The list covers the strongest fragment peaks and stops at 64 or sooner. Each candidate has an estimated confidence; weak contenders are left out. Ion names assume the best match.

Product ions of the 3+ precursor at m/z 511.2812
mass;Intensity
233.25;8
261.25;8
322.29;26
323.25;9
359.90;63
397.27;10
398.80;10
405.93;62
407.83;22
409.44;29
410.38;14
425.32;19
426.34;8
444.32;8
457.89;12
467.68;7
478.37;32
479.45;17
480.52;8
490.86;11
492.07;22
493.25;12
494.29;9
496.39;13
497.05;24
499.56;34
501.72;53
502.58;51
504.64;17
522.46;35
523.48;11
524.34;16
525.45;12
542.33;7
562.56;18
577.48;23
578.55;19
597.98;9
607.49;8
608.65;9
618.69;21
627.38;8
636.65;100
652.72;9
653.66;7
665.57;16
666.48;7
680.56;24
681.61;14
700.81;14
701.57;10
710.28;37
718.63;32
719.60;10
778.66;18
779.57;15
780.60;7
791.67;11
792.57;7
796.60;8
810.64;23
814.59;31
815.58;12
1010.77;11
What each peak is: 409.44: y3, 522.46: y4, 718.63: y6, 359.90: y6^2+, 636.65: y11^2+, 710.28: y12^2+, 261.25: b2, 814.59: b7, 407.83: b7^2+, 1010.77: b9, 562.56: b10^2+, 597.98: b11^2+, 627.38: y11-H2O^2+, 796.60: b7-H2O, 497.05: b9-H2O^2+, 233.25: a2, 523.48: y4 13C, 719.60: y6 13C, 815.58: b7 13C
Sequence: IFSDHLTPVLAYR
How sure: 99%
Elemental formula: C72H110N18O19
Theoretical neutral mass: 1530.8195 Da
Backbone bonds with an ion: 6 of 12
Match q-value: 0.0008
Order taken from the database: S3-T7, P8-V9, Y12-R13

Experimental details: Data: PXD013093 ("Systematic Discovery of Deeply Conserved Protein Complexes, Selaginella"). The sample was sourced from Selaginella moellendorffii. Conditions of this sample: run type: fraction series; material: green tissue; extract: native protein extract, size exclusion chromatography; fraction: SEC fraction 23. Cleavage enzyme: trypsin. The experiment used Orbitrap Fusion Lumos as its mass spectrometer. The fragment scans are low resolution (about ±0.5 m/z).